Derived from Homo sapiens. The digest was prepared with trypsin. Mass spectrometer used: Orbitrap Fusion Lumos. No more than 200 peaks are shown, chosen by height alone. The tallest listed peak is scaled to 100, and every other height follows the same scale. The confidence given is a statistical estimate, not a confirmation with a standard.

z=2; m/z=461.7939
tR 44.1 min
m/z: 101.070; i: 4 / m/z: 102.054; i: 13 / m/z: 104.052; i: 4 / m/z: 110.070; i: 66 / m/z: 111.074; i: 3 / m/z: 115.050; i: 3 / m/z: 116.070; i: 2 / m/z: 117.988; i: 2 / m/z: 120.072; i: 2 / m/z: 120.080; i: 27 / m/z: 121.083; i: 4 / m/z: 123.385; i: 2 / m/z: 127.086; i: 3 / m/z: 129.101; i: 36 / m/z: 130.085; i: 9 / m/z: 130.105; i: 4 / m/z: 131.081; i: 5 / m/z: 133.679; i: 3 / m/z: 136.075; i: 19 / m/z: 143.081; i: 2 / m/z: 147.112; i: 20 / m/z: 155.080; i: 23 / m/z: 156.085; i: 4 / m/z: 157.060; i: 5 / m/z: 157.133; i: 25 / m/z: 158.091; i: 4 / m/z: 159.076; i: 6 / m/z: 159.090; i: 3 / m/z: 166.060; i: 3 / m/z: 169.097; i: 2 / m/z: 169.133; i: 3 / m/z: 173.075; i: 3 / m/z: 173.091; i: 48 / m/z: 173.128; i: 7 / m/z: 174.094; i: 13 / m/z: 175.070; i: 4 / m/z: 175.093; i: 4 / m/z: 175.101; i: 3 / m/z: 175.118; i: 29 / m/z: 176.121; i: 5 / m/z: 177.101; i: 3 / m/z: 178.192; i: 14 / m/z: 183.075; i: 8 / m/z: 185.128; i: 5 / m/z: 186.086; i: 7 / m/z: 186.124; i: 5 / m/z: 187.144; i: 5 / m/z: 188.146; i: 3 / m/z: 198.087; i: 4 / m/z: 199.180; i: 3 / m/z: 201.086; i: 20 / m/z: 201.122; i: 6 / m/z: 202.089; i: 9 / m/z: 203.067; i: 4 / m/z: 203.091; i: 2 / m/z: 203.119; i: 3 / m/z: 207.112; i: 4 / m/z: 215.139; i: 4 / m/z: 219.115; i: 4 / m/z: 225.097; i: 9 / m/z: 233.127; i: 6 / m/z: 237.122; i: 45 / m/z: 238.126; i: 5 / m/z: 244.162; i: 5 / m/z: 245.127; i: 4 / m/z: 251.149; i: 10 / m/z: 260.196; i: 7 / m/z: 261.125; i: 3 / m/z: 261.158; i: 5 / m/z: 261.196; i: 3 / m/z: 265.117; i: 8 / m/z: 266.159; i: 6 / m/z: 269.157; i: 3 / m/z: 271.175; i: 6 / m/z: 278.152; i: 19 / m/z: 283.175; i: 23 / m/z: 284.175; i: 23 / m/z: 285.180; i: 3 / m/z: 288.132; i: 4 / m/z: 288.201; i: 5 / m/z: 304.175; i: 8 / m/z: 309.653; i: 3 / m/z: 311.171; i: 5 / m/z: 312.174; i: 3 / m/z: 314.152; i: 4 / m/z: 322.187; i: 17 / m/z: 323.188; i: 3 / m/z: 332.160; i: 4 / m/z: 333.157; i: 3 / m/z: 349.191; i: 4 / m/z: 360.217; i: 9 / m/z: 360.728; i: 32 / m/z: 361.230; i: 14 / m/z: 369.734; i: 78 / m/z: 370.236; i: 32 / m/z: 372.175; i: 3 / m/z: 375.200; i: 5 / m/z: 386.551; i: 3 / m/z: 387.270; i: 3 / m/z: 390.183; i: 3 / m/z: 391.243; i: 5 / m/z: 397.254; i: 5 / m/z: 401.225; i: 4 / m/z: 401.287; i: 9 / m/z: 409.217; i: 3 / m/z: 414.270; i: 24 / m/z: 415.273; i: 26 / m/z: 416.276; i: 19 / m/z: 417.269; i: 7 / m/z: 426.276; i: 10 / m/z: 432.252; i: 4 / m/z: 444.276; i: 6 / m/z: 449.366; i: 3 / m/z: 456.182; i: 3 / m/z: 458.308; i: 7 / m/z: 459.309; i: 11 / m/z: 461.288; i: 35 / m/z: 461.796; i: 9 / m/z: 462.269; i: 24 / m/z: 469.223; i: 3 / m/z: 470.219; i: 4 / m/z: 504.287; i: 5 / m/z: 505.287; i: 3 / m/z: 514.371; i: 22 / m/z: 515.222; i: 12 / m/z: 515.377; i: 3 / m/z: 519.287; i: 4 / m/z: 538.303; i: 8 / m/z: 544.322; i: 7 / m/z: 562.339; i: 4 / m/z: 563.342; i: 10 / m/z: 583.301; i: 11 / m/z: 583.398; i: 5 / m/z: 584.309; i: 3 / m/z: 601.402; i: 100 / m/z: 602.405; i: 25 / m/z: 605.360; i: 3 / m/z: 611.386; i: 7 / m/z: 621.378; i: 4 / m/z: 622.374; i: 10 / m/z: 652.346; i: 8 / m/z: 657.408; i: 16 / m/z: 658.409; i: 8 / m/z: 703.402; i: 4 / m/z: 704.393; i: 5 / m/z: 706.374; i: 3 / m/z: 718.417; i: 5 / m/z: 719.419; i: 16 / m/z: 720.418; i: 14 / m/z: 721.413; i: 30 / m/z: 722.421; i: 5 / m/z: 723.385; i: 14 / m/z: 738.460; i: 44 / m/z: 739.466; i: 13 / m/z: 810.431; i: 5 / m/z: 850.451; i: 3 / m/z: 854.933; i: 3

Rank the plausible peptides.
{"ALHSLLLR": "confident"}

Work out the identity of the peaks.
601.402 y5, 369.734 y6²⁺, 110.070 imm H, 738.460 y6, 360.728 y6-H2O²⁺, 370.236 y6²⁺ isotope, 175.118 y1, 157.133 a2, 602.405 y5 isotope, 514.371 y4, 322.187 b3, 361.230 y6-H2O²⁺ isotope, 739.466 y6 isotope, 426.276 y7²⁺, 461.796 parent²⁺, 401.287 y3, 304.175 b3-H2O, 417.269 y7-H2O²⁺, 271.175 y2-NH3, 185.128 b2, 504.287 b5-H2O, 176.121 y1 isotope, 288.201 y2, 158.091 y1-NH3, 409.217 b4, 515.377 y4 isotope, 505.287 b5-H2O isotope, 323.188 b3 isotope, 111.074 imm H isotope

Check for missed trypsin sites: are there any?
Missed sites: 0.

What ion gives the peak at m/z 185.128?
Identity of m/z 185.128: b2 - the first 2 residues (AL), charge 1+.

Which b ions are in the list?
b2, b3 and b4.